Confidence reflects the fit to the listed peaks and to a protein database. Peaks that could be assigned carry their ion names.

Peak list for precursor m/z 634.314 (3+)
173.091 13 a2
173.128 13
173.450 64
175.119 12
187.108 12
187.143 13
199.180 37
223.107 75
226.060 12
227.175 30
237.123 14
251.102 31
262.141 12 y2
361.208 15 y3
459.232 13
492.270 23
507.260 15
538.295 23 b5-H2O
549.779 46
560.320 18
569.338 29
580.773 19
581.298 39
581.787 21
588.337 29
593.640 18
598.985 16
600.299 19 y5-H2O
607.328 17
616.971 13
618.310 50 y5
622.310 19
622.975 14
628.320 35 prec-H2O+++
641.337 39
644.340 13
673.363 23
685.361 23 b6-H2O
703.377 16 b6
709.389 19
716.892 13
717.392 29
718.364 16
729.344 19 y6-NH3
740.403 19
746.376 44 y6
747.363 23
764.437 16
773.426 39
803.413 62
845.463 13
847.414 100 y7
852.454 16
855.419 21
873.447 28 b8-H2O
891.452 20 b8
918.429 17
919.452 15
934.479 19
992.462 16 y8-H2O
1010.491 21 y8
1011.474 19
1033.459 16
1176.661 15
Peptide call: EAQKVFSTYTQEQVDK
Estimated probability: 0.90
PTMs: none
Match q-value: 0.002
Protein: Aldehyde-alcohol dehydrogenase (adhE, A0A3E2V859)
Location: 28-43
Protein's organism: Enterocloster citroniae
Neutral mass: 1899.920 Da
Order not fixed by the main ion series: E1-F6, S7-T8, E12-Q13, D15-K16

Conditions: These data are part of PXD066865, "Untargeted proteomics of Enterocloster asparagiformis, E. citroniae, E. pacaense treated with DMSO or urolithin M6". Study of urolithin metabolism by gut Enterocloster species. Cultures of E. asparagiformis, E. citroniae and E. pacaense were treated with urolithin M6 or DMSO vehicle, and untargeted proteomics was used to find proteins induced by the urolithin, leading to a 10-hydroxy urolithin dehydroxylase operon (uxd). Conditions of this sample: material: cell lysate; treatment: vehicle (DMSO); time: 4 h. Protease: trypsin. Mass spectrometer used: Orbitrap Fusion.